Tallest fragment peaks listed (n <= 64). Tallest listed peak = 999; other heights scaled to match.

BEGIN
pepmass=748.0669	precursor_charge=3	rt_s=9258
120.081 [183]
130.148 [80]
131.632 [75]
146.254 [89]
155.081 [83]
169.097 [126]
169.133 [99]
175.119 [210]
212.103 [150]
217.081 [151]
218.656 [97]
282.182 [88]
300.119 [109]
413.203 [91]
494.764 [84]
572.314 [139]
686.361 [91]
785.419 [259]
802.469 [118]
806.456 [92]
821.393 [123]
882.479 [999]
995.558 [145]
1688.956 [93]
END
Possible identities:
1) SETLYNLAQQVIPGGVNSPVR - fairly confident
Mods: none
Chemical formula: C98H160N28O32
Error: +1.6 ppm
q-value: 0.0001
Protein match: Glutamate-1-semialdehyde 2,1-aminomutase (hemL, B4EUE1)
Location: 4-24
Stretches of unproven order: S1-E2, T3-L7, A8-V11, G14-V16, N17-V20
Assignments:
155.081 int. PG
175.119 y1
212.103 int. PGG
217.081 b2
300.119 b3-H2O
413.203 b4-H2O
572.314 y5
785.419 y8
821.393 b7
882.479 y9
995.558 y10

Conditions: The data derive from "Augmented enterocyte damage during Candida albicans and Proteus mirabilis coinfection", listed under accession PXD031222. Organisms in this study: Candida albicans and Proteus mirabilis HI4320. Sample details: strain: HI4320; medium: KBM cell culture medium; treatment: none (unconditioned medium); time: 5 h. Proteins were subjected to digestion with trypsin. Note that the instrument was Q Exactive HF.